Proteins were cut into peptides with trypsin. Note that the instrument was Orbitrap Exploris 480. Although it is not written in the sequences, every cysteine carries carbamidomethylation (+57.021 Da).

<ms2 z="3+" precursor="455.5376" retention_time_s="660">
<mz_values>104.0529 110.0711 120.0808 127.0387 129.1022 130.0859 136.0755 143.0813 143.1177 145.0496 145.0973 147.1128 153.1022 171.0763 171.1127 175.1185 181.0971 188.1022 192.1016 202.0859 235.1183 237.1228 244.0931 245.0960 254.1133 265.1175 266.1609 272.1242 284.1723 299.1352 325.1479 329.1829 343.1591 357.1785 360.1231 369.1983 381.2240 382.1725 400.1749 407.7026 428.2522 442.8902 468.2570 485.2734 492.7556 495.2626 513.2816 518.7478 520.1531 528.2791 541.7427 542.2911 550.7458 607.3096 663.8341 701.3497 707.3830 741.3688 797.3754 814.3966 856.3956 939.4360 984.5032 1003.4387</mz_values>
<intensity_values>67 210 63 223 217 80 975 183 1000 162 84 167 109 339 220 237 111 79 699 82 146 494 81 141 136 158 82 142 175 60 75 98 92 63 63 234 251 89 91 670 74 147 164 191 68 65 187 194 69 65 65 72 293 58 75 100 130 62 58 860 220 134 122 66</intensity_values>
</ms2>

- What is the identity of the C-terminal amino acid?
  K (lysine).

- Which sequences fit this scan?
  #1 YTPM[Oxidation]DCISPHK (prob. 99%)

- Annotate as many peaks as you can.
  147.1128 (y1); 284.1723 (y2); 381.2240 (y3); 468.2570 (y4); 741.3688 (y6); 856.3956 (y7); 1003.4387 (y8); 550.7458 (y9^2+); 265.1175 (b2); 129.1022 (y1-18); 130.0859 (y1-17); 266.1609 (y2-18); 939.4360 (y8-64); 518.7478 (y9-64^2+); 541.7427 (y9-18^2+); 237.1228 (a2); 360.1231 (internal-PM[Oxidation]D); 520.1531 (internal-PM[Oxidation]DC); 104.0529 (imm(M)); 110.0711 (imm(H)); 136.0755 (imm(Y))

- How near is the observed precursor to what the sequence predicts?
  Calc. m/z 455.5373, error +0.7 ppm.

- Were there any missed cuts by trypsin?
  Count: 0.

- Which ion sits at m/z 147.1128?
  The peak at m/z 147.1128 is assigned to y1, which represents the last residue (K), charge 1+.